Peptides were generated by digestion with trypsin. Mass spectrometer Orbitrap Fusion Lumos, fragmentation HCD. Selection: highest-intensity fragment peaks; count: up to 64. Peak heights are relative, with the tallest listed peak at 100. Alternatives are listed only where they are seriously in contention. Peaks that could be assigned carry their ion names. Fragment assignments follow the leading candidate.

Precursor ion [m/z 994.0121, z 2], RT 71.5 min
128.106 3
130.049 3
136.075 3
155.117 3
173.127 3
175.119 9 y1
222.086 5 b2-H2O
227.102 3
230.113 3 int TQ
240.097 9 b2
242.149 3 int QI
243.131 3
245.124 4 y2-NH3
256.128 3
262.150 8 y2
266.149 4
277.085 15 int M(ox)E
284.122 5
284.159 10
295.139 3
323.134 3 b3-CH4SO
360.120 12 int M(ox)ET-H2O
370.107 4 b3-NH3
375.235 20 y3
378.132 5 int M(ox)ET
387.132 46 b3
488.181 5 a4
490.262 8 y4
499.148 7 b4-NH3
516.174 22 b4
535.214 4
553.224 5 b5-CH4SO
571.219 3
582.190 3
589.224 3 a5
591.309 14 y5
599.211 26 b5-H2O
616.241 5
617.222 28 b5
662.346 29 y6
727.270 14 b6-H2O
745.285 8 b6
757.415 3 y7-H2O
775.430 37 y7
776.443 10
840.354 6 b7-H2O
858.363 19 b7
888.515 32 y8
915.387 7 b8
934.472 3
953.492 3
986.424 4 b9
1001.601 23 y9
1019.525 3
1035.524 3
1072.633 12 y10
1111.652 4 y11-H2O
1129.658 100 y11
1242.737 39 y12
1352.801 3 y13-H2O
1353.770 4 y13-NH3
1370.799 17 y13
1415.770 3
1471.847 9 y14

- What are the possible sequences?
  - (pyro)-QQM(ox)ETQIGALILATDISR: 0.99

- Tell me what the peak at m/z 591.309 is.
  The annotation at m/z 591.309 is y5, which stands for the last 5 residues (TDISR), charge 1+.

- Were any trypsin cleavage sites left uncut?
  Count: 0.